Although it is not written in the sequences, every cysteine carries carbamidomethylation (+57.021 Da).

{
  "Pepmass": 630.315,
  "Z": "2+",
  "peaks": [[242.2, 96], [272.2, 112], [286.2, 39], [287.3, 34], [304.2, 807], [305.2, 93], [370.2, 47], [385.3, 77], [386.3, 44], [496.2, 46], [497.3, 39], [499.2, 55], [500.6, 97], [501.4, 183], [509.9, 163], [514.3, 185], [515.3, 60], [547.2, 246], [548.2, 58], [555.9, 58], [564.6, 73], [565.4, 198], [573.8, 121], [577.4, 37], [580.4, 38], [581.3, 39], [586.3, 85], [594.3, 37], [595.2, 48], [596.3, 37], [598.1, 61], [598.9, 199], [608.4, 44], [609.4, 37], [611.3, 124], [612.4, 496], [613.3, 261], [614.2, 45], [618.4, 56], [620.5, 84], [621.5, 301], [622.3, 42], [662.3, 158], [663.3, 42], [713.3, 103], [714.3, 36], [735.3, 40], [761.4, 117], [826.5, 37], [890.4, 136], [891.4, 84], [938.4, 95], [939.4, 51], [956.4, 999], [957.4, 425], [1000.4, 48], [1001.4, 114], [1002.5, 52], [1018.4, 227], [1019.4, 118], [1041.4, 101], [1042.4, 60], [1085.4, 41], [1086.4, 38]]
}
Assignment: IQQEVDKDER
Probability correct: 0.99
Mods: none | Molecular formula: C51H86N16O21 | Theoretical neutral mass: 1258.6153 Da | Backbone bonds with an ion: 8 of 9 | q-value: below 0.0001 | Order not shown by the fragments: K7-D8
Matched peaks: 304.2: y2+ +ER | 547.2: y4+ +KD | 662.3: y5+ +D | 761.4: y6+ +V | 890.4: y7+ +E | 1018.4: y8+ +Q | 509.9: y8++ | 573.8: y9++ +Q | 242.2: b2+ +IQ | 370.2: b3+ +Q | 499.2: b4+ +E | 713.3: b6+ +VD | 956.4: b8+ +KD | 1085.4: b9+ +E | 286.2: y2-H2O+ | 1000.4: y8-H2O+ | 1001.4: y8-NH3+ | 580.4: b5-H2O+ | 581.3: b5-NH3+ | 938.4: b8-H2O+ | 621.5: parent-H2O++ | 548.2: y4+ iso1 | 663.3: y5+ iso1 | 714.3: b6+ iso1 | 891.4: y7+ iso1 | 957.4: b8+ iso1 | 1002.5: y8-NH3+ iso1 | 1019.4: y8+ iso1

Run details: The origin of the sample is Magallana gigas. Experimental condition: material: gill mitochondria; extract: phosphoprotein-enriched mitochondrial proteins. Digestion protease: trypsin. Fragment m/z values are accurate only to about 0.5.